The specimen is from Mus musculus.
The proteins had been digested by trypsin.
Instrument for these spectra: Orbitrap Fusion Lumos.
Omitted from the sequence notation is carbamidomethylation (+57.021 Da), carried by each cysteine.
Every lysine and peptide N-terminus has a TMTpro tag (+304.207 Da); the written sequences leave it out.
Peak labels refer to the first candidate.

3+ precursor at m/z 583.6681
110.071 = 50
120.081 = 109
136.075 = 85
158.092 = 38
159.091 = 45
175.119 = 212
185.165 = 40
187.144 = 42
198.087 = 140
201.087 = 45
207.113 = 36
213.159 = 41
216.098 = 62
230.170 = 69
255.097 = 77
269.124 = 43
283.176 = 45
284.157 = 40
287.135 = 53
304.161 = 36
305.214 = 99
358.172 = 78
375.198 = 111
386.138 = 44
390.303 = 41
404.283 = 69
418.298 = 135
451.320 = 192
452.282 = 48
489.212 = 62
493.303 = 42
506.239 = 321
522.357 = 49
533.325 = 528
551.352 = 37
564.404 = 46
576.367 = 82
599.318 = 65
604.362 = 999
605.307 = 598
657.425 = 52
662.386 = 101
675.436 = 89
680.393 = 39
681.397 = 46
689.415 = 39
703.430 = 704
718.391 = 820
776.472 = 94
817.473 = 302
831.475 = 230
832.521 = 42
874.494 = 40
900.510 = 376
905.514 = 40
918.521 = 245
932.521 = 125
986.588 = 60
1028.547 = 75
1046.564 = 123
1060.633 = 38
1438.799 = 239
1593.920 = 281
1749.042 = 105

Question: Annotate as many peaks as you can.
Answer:
mz,ion
175.119,y1
304.161,y2
375.198,y3
506.239,y4
605.307,y5
718.391,y6
831.475,y7
932.521,y8
1046.564,y9
418.298,b1
533.325,b2
604.362,b3
703.430,b4
817.473,b5
918.521,b6
158.092,y1-NH3
287.135,y2-NH3
358.172,y3-NH3
489.212,y4-NH3
1028.547,y9-H2O
900.510,b6-H2O
390.303,a1
576.367,a3
675.436,a4
185.165,int. LV-CO
198.087,int. NT-H2O
201.087,int. AE
213.159,int. LV
216.098,int. NT
305.214,cleaved tag

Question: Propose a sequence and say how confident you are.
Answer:
* LDAVNTLLVMAER (confidence 0.99)